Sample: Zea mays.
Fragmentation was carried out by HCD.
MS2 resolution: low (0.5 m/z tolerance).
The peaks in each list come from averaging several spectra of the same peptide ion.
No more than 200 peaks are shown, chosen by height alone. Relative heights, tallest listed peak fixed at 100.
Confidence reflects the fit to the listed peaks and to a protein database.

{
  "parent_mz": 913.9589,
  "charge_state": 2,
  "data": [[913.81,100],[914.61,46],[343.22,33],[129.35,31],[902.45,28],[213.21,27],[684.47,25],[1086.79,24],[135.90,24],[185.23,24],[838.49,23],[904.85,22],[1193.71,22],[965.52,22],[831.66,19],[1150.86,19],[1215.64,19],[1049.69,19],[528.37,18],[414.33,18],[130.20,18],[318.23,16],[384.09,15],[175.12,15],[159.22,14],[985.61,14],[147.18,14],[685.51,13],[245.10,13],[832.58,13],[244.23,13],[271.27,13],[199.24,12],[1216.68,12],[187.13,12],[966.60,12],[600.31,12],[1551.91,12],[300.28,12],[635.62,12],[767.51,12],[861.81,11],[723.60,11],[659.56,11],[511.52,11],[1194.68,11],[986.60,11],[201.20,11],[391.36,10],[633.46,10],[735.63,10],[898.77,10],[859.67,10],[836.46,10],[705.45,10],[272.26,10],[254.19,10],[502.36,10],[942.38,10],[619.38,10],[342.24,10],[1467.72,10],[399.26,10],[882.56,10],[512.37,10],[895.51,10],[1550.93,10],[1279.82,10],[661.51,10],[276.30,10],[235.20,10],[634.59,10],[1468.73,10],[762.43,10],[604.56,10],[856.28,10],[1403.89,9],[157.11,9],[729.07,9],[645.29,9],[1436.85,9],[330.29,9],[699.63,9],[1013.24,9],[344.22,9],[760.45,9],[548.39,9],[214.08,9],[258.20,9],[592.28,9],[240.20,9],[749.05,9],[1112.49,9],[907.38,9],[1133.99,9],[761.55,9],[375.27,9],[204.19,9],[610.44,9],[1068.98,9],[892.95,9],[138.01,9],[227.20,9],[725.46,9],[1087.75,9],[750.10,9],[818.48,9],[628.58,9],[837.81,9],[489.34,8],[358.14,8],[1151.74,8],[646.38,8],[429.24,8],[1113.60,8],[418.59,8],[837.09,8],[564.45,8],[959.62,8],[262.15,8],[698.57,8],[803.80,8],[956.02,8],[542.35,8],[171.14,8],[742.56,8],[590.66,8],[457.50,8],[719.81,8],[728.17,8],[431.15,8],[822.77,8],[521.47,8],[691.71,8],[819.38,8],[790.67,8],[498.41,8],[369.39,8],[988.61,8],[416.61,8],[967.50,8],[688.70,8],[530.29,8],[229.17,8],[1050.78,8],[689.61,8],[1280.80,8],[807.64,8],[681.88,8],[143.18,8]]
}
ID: VLFSTETFAM[Oxidation]GVNAPAR (high)
Molecular formula: C81H127N21O25S
Bond coverage: 12 of 16
Residues whose order the peaks leave open: V1-L2, S4-T5, G11-V12, P15-A16
Matched peaks:
y3: 343.22
y9: 902.45
b2: 213.21
y7: 684.47
a2: 185.23
prec-H2O²⁺: 904.85
y8: 831.66
y11: 1150.86
y10: 1049.69
y5: 528.37
y4: 414.33
y1: 175.12
y7 M+1: 685.51
y8 M+1: 832.58
b3-H2O: 342.24
y14: 1467.72
y12: 1279.82
y14 M+1: 1468.73
y1-H2O: 157.11
b7-H2O: 760.45
b5: 548.39
y6-NH3: 610.44
y11 M+1: 1151.74
b4-H2O: 429.24
b5-H2O: 530.29
y2-NH3: 229.17
y10 M+1: 1050.78
y12 M+1: 1280.80